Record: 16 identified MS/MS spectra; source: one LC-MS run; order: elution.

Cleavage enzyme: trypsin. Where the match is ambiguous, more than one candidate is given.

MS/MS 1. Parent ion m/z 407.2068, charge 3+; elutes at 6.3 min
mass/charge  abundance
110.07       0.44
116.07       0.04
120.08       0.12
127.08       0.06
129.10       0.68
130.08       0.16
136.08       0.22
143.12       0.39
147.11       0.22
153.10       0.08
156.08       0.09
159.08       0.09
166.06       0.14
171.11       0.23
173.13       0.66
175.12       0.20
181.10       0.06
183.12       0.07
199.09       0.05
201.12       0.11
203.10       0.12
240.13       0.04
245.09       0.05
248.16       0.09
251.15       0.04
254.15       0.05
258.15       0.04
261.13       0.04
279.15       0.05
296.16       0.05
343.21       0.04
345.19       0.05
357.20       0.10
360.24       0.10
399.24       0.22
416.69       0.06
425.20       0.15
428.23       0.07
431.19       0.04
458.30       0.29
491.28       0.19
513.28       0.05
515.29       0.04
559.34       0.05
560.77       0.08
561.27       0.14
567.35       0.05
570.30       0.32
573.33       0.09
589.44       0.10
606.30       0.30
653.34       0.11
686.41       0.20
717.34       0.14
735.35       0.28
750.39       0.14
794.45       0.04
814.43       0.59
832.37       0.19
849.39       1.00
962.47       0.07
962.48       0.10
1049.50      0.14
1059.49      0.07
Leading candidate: VASINEDMGKR
Probability: 99%
Other contenders: none
Formula: C49H86N16O18S
Theoretical neutral mass: 1218.6027 Da
Assigned peaks:
a2: 143.12
b2-H2O: 153.10
y1: 175.12
b3-H2O: 240.13
b3: 258.15
y3-NH3: 343.21
y3: 360.24
y7-NH3++: 416.69
y7++: 425.20
y4: 491.28
y10++: 560.77
y5: 606.30
y6-H2O: 717.34
y6: 735.35
y7-NH3: 832.37
y7: 849.39
y8: 962.47
y9: 1049.50

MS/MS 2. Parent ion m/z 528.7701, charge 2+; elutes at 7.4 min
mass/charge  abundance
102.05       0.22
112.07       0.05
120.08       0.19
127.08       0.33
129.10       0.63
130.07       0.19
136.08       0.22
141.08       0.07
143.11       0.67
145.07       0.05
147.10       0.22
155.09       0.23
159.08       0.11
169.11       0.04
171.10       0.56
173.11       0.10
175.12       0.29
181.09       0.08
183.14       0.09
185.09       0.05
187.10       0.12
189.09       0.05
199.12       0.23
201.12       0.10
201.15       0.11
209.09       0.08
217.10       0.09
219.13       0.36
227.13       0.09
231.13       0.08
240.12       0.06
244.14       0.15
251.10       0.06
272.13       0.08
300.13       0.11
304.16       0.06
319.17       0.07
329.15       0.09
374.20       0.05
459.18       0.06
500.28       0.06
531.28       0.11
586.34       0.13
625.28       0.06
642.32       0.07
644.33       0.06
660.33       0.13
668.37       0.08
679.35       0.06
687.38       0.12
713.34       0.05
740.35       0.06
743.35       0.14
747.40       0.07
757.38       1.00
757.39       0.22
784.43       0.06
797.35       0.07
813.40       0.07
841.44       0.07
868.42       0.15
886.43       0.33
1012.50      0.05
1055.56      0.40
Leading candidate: AVEPENLER
Probability: 99%
Other contenders: none
Formula: C44H73N13O17
Theoretical neutral mass: 1055.5247 Da
Assigned peaks:
imm E: 102.05
y1: 175.12
y2: 304.16
y5-H2O: 642.32
y5: 660.33
y6-NH3: 740.35
y6: 757.38
y7-H2O: 868.42
y7: 886.43

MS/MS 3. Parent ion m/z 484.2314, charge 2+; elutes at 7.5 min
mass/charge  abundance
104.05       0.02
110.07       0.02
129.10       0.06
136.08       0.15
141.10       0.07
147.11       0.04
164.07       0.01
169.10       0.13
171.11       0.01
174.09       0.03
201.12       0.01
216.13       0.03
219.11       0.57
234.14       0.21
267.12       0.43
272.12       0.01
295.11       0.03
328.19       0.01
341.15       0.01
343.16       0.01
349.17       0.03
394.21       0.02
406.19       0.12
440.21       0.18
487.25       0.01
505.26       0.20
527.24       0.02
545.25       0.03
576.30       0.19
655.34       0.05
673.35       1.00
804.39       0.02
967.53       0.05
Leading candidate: YMPAVGDSK
Probability: 99%
Other contenders: none
Formula: C42H66N10O14S
Theoretical neutral mass: 966.4481 Da
Assigned peaks:
imm M: 104.05
y1-H2O: 129.10
imm Y: 136.08
internal PA-CO: 141.10
y1: 147.11
internal PA: 169.10
internal AV: 171.11
y2: 234.14
a2: 267.12
internal VGD: 272.12
b2: 295.11
internal AVGD: 343.16
y3: 349.17
y4: 406.19
internal PAVGD: 440.21
y5-H2O: 487.25
y5: 505.26
internal PAVGDS: 527.24
y6: 576.30
y7-H2O: 655.34
y7: 673.35
y8: 804.39

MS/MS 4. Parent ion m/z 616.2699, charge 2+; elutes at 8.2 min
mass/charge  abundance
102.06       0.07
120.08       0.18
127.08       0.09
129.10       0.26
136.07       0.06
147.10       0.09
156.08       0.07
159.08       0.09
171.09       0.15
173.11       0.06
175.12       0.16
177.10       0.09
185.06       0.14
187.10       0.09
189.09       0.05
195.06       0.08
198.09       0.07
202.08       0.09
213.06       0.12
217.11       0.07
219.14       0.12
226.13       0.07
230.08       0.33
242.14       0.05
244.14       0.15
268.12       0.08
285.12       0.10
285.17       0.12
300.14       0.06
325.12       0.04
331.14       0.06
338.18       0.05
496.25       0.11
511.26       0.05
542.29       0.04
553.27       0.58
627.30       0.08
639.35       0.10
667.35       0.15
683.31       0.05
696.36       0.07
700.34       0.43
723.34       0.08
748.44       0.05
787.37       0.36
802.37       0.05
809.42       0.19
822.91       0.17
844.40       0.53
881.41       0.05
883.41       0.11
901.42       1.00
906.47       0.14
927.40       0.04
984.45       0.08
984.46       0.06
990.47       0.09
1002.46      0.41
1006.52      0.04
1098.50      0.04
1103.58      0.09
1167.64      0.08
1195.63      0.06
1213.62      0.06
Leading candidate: DNTGGSFGGTYR
Probability: 99%
Other contenders: none
Formula: C51H74N16O20
Theoretical neutral mass: 1230.5265 Da
Assigned peaks:
imm F: 120.08
internal TG: 159.08
y1: 175.12
a2: 202.08
b2: 230.08
y2: 338.18
y4: 496.25
y5: 553.27
y6-NH3: 683.31
y6: 700.34
y7: 787.37
y8: 844.40
y9-H2O: 883.41
y9: 901.42
y10-H2O: 984.45
y10: 1002.46
y11-H2O: 1098.50

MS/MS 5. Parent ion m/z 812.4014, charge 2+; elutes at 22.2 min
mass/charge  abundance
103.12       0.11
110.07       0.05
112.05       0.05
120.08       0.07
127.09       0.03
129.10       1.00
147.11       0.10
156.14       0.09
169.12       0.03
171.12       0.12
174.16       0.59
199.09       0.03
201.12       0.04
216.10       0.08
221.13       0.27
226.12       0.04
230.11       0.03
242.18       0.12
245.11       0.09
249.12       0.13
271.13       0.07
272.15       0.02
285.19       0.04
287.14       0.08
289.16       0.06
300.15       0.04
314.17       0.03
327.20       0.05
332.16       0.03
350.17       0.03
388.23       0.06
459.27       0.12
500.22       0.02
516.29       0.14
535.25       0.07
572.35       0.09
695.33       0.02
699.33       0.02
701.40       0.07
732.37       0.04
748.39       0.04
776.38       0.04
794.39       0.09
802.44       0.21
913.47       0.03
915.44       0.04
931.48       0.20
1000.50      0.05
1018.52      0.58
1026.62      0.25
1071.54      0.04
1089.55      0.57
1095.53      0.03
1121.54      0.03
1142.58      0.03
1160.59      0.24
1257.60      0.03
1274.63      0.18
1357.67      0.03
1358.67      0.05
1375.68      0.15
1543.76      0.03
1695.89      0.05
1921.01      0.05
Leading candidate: TFTNAASETEIAVNR
Probability: 99%
Other contenders: none
Formula: C68H110N20O26
Theoretical neutral mass: 1622.7900 Da
Assigned peaks:
imm F: 120.08
internal TN: 216.10
a2: 221.13
internal AAS: 230.11
b2: 249.12
internal TNA: 287.14
y2: 289.16
internal EIA: 314.17
b3-H2O: 332.16
b3: 350.17
y3: 388.23
y4: 459.27
b5: 535.25
y5: 572.35
y6: 701.40
y7: 802.44
y8-H2O: 913.47
y8: 931.48
y9-H2O: 1000.50
y9: 1018.52
y10-H2O: 1071.54
y10: 1089.55
y11-H2O: 1142.58
y11: 1160.59
y12-NH3: 1257.60
y12: 1274.63
y13-H2O: 1357.67
y13-NH3: 1358.67
y13: 1375.68

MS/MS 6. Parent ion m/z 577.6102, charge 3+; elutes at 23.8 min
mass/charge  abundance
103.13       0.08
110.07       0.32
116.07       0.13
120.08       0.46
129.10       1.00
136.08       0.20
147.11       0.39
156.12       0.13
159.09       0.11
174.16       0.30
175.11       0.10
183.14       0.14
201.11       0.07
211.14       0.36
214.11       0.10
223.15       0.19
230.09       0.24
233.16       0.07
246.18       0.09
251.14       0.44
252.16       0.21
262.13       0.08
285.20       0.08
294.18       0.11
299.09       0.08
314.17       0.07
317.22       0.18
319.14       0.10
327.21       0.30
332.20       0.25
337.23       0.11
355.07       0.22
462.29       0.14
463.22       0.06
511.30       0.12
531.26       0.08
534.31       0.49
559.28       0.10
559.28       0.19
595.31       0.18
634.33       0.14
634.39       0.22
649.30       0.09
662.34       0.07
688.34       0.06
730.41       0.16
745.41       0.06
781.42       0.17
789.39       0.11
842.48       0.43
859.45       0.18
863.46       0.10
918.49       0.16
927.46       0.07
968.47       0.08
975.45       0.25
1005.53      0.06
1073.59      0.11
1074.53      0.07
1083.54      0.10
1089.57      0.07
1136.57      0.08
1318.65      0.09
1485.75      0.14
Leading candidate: NPSNPFVGETEQFHK
Probability: 90%
Other contenders: none
Formula: C77H111N21O25
Theoretical neutral mass: 1729.8060 Da
Assigned peaks:
imm H: 110.07
imm F: 120.08
y5: 688.34
y6: 789.39
y8: 975.45
y9: 1074.53
y11: 1318.65

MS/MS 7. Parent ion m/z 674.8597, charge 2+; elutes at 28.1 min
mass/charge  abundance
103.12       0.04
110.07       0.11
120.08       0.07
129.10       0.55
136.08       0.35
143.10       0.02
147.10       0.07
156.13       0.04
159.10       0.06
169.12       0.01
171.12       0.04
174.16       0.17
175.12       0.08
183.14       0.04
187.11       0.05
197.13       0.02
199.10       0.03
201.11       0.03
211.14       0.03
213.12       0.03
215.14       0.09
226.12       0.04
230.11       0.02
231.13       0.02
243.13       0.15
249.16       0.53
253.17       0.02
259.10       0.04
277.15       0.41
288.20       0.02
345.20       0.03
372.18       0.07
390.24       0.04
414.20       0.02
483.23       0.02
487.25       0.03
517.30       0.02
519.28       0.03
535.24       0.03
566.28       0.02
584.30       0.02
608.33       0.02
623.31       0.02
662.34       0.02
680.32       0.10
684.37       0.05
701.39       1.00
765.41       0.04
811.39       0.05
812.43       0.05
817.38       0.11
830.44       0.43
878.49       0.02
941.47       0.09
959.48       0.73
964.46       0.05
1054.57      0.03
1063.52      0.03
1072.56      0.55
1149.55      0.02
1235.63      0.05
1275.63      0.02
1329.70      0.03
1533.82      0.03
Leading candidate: LYIEEPTSQIR
Probability: 99%
Other contenders: none
Formula: C60H97N15O20
Theoretical neutral mass: 1347.7034 Da
Assigned peaks:
imm Y: 136.08
y1: 175.12
internal IE-CO: 215.14
internal IE: 243.13
a2: 249.16
internal EE: 259.10
b2: 277.15
y2: 288.20
b3: 390.24
internal PTSQ: 414.20
b4: 519.28
internal YIEE: 535.24
y6-NH3: 684.37
y6: 701.39
y7-H2O: 812.43
y7: 830.44
y8-H2O: 941.47
y8: 959.48
y9: 1072.56
y10: 1235.63
Likely co-fragmented peptide: KDDKPLFLVFHGGSGSSTK (3+, m/z 674.02): b4 487.25, y6 566.28, b5 584.30, y8 680.32, y9 817.38, y11 1063.52

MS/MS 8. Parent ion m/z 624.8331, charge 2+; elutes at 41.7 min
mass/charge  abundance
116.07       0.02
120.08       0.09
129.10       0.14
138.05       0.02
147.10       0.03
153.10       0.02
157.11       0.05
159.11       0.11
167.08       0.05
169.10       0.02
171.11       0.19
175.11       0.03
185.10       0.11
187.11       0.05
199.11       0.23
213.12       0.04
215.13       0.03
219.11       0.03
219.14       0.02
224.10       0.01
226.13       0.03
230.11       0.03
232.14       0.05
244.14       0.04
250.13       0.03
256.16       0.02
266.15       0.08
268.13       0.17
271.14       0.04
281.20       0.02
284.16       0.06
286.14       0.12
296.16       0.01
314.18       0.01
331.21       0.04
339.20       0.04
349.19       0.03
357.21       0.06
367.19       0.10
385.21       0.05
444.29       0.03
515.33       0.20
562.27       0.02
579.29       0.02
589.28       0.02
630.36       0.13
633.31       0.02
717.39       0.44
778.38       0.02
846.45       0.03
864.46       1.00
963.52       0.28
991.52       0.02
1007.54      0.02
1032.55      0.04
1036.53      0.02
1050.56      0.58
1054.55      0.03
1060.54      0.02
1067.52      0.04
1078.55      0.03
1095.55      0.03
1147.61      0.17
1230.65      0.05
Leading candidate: TPSVFSDALVGR
Probability: 99%
Other contenders: none
Formula: C55H89N15O18
Theoretical neutral mass: 1247.6510 Da
Assigned peaks:
imm F: 120.08
a2: 171.11
y2: 232.14
b3-H2O: 268.13
b3: 286.14
y3-NH3: 314.18
y3: 331.21
a4: 357.21
b4: 385.21
y4: 444.29
y5: 515.33
y6: 630.36
y7: 717.39
y8-H2O: 846.45
y8: 864.46
y9: 963.52
y10-H2O: 1032.55
y10: 1050.56
y11: 1147.61

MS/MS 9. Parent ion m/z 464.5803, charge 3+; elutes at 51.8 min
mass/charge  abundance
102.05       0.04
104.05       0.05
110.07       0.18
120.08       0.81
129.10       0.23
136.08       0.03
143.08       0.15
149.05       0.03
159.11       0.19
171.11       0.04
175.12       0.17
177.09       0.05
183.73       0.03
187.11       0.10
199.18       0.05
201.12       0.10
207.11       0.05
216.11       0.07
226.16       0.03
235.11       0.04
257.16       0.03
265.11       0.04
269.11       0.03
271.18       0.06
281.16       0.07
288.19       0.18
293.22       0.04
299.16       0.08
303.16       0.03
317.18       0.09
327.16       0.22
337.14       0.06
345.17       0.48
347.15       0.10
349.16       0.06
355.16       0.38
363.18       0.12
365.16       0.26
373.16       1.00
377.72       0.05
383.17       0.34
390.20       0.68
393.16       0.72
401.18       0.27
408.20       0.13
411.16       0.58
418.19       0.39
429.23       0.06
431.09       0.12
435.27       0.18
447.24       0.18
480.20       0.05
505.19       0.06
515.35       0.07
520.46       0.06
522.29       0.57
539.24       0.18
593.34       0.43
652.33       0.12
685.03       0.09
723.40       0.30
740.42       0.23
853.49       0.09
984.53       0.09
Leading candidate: NGVHMIFASFIR
Probability: 99%
Other contenders: none
Formula: C64H98N18O15S
Theoretical neutral mass: 1390.7180 Da
Assigned peaks:
imm M: 104.05
imm H: 110.07
imm F: 120.08
y1: 175.12
y2-NH3: 271.18
b4: 408.20
y3: 435.27
b5: 539.24
y5: 593.34
b6: 652.33
y7: 853.49
y8: 984.53

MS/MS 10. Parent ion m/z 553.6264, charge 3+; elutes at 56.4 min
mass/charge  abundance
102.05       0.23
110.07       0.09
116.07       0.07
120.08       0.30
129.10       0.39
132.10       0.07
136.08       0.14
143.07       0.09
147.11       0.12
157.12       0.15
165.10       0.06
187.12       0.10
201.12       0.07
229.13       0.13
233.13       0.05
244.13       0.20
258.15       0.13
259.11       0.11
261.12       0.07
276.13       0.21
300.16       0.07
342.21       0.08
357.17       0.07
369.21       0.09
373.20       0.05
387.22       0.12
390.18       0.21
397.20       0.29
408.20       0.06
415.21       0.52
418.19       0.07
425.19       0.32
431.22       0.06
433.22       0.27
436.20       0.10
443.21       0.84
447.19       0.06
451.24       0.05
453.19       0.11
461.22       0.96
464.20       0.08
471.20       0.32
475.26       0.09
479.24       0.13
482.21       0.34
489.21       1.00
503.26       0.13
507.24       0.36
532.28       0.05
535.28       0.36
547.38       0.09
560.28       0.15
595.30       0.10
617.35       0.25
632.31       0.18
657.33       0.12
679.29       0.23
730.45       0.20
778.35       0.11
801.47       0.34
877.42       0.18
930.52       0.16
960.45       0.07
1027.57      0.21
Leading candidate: FQNLEPEAIDLLEK
Probability: 99%
Other contenders: none
Formula: C75H119N17O25
Theoretical neutral mass: 1657.8563 Da
Assigned peaks:
imm E: 102.05
imm F: 120.08
y1-H2O: 129.10
y1: 147.11
y2-H2O: 258.15
b2-NH3: 259.11
b2: 276.13
internal AID: 300.16
internal IDL: 342.21
b3: 390.18
b4: 503.26
y5: 617.35
b5: 632.31
y6: 730.45
y7: 801.47
y8: 930.52
y9: 1027.57

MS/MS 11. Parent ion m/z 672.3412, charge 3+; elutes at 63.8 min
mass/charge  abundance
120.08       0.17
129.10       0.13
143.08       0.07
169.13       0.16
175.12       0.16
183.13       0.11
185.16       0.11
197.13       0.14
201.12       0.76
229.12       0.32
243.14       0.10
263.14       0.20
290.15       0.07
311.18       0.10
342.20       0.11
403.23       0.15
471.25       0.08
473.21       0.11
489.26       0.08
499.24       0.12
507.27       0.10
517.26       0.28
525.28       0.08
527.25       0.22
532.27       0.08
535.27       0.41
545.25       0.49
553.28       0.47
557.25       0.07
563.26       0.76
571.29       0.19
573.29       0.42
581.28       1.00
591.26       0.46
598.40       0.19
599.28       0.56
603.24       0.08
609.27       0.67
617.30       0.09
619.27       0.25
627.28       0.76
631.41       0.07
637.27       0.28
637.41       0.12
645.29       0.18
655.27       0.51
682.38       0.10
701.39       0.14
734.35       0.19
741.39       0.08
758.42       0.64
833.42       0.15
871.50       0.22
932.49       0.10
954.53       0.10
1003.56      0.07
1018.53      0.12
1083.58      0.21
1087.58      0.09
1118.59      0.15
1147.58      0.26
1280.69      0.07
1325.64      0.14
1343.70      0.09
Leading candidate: DIIESNPVEM[+15.9949]LGQGIIDR
Probability: 99%
Other contenders: none
Formula: C85H143N23O31S
Theoretical neutral mass: 2014.0041 Da
Assigned peaks:
y1: 175.12
a2: 201.12
b2: 229.12
y2: 290.15
b3: 342.20
y3: 403.23
b4: 471.25
internal PVEM[+15.9949]: 473.21
y6: 701.39
y7-NH3: 741.39
y7: 758.42
y8: 871.50
y9-CH4SO: 954.53
y9: 1018.53
y10-CH4SO: 1083.58
y10: 1147.58
y12: 1343.70

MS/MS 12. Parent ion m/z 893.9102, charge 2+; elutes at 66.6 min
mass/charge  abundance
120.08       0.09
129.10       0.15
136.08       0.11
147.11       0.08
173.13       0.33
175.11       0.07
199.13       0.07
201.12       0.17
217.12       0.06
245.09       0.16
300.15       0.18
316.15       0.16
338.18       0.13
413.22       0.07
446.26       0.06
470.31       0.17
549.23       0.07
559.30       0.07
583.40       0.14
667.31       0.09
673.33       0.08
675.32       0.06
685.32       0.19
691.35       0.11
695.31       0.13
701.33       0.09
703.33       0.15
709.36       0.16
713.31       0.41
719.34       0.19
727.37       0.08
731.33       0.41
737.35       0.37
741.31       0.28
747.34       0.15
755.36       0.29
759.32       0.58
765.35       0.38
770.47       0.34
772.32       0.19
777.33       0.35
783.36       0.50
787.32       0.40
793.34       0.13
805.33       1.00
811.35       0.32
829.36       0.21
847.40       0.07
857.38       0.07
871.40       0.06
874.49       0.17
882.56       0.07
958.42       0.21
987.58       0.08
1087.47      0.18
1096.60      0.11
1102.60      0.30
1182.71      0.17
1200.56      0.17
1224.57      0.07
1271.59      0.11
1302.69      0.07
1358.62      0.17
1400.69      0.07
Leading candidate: EDIASALESVGFDDYR
Probability: 90%
Other contenders: none
Formula: C77H115N19O30
Theoretical neutral mass: 1785.8057 Da
Assigned peaks:
imm F: 120.08
imm Y: 136.08
y2: 338.18
y6: 772.32
y7: 871.40
y8: 958.42
y9: 1087.47
y10: 1200.56
y11: 1271.59
y12: 1358.62

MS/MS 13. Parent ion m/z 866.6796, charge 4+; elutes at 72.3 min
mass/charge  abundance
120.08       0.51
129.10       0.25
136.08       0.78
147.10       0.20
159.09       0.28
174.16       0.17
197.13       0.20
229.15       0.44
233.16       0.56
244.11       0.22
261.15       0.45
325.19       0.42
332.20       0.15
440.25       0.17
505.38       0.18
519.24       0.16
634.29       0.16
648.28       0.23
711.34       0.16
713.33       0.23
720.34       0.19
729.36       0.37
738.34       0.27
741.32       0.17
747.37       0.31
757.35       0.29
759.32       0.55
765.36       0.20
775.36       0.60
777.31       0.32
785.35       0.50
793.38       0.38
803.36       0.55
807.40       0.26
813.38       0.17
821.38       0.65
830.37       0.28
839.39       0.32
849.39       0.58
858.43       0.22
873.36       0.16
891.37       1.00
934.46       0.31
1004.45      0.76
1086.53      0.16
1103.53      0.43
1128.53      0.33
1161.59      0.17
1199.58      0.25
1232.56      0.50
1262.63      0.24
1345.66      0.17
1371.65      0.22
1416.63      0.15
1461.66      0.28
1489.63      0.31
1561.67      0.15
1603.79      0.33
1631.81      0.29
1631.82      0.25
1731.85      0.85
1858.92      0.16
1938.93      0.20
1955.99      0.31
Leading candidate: LFATAGTADFISEHGIPVQYLEVLNEENEEK
Probability: 90%
Other contenders: none
Formula: C155H235N37O53
Theoretical neutral mass: 3462.6831 Da
Assigned peaks:
imm F: 120.08
y1-H2O: 129.10
imm Y: 136.08
a2: 233.16
internal PVQ: 325.19
b3: 332.20
y4: 519.24
y5: 648.28
y6-H2O: 759.32
b16-H2O++: 807.40
y7-H2O: 873.36
y7: 891.37
y8: 1004.45
y9: 1103.53
y10: 1232.56
y11: 1345.66
b16: 1631.81
b19: 1955.99

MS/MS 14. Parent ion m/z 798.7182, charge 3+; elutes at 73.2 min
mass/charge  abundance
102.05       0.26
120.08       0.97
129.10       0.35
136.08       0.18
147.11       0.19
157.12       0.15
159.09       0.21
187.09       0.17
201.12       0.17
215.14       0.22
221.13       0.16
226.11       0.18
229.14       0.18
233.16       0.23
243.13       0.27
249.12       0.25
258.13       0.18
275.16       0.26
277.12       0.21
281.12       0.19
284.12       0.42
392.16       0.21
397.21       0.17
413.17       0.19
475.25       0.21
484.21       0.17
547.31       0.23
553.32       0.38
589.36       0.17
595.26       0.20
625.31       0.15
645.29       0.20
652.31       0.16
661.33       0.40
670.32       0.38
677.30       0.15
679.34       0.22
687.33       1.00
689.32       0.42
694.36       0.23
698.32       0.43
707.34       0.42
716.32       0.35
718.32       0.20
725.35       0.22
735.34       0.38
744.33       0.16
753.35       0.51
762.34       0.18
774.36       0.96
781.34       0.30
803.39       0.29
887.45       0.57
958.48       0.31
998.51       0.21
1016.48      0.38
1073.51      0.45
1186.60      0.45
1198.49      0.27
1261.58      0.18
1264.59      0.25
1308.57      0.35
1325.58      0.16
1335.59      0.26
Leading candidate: FLEGQDLFEDALEISPDAEQK
Probability: 90%
Other contenders: none
Formula: C106H160N24O39
Theoretical neutral mass: 2393.1275 Da
Assigned peaks:
imm E: 102.05
imm F: 120.08
y1: 147.11
internal PDA: 284.12
internal PDAE: 413.17
y4: 475.25
y6: 687.33
y7: 774.36
b7: 803.39
y8: 887.45
y9: 1016.48

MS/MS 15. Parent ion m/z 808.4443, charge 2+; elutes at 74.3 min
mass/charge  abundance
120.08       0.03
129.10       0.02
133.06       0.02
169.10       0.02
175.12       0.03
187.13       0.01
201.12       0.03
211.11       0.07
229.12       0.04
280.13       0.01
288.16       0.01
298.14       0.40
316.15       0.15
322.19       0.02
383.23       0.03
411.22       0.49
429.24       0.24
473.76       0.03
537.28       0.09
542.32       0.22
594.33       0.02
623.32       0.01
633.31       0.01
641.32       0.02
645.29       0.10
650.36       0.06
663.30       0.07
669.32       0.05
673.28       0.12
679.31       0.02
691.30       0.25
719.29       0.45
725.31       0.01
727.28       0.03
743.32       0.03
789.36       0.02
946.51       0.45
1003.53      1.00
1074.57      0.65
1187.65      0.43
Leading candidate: [+42.0106]-SVSILAGPQALSQFR
Probability: 99%
Other contenders: none
Formula: C72H118N20O22
Theoretical neutral mass: 1614.8730 Da
Assigned peaks:
imm F: 120.08
y1: 175.12
a2: 201.12
b2-H2O: 211.11
b2: 229.12
a3: 288.16
b3-H2O: 298.14
b3: 316.15
y2: 322.19
b4-H2O: 411.22
b4: 429.24
y8++: 473.76
y4: 537.28
b5: 542.32
y11++: 594.33
y5: 650.36
y8: 946.51
y9: 1003.53
y10: 1074.57
y11: 1187.65

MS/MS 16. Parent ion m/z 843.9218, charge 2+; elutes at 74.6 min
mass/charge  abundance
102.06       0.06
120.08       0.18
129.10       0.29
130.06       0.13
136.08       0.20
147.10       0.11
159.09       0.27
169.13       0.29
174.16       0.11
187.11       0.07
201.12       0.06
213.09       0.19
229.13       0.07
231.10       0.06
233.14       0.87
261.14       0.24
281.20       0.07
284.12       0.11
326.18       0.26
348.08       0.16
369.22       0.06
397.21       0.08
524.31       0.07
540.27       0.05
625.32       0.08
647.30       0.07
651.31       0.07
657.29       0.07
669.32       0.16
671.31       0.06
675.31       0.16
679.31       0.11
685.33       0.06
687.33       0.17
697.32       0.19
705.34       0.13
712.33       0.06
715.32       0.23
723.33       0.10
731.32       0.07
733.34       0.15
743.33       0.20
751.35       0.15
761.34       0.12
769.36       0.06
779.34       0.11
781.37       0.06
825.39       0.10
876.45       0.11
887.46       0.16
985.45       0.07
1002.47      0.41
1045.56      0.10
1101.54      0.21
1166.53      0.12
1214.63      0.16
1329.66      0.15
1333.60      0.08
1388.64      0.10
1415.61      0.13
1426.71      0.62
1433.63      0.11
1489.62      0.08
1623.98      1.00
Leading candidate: M[+15.9949]LPDLVDTFDTYIK
Probability: 99%
Other contenders: none
Formula: C77H119N15O25S
Theoretical neutral mass: 1685.8222 Da
Assigned peaks:
imm F: 120.08
y1-H2O: 129.10
imm Y: 136.08
a2: 233.14
y4: 524.31
internal PDLVD: 540.27
y12-NH3++: 705.34
y7: 887.46
y8-NH3: 985.45
y8: 1002.47
y9: 1101.54
y10: 1214.63
y11: 1329.66
y12: 1426.71